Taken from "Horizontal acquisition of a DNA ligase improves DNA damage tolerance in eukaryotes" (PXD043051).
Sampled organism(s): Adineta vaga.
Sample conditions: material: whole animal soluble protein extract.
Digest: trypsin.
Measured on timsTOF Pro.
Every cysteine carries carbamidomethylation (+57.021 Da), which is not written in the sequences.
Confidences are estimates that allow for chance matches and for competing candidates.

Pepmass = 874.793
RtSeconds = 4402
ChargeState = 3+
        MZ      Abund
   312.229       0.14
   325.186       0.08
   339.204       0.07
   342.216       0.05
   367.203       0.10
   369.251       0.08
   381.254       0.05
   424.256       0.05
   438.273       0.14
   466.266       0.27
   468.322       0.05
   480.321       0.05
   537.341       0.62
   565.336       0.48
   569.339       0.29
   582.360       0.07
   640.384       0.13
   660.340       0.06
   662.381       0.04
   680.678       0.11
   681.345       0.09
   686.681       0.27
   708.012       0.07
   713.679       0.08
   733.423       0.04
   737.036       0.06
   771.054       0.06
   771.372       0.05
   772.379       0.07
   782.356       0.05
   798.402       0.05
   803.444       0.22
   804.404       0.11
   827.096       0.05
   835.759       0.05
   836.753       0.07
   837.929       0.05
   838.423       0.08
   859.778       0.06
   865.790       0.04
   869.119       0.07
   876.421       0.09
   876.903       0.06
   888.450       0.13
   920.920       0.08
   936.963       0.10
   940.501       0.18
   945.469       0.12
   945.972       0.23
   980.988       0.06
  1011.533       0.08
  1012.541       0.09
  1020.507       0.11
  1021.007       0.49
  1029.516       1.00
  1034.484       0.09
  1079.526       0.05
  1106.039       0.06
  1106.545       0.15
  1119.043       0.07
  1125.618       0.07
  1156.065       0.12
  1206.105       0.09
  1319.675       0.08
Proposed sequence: VLVVGN[Ammonia-loss]PANTNCYILAHYAPSIPR (prob. 65%) / VLVVGNPAN[Ammonia-loss]TNCYILAHYAPSIPR (prob. 5%)
The fragments leave the site open.
Peak assignments, assuming the first:
m/z 312.229: b3
m/z 369.251: internal LVVG
m/z 468.322: b5
m/z 537.341: a6
m/z 565.336: b6
m/z 569.339: y5
m/z 640.384: y6
m/z 662.381: b7
m/z 733.423: b8
m/z 771.054: y21^3+
m/z 772.379: y13-17^2+
m/z 803.444: y7
m/z 837.929: y14^2+
m/z 838.423: y14^2+ iso1
m/z 869.119: precursor-17^3+
m/z 888.450: y15^2+
m/z 936.963: y16-17^2+
m/z 940.501: y8
m/z 945.469: y16^2+
m/z 945.972: y16^2+ iso1
m/z 980.988: y17^2+
m/z 1011.533: y9
m/z 1012.541: y9 iso1
m/z 1020.507: y18-18^2+
m/z 1021.007: y18-17^2+
m/z 1029.516: y18^2+
m/z 1106.545: y20^2+
m/z 1156.065: y21^2+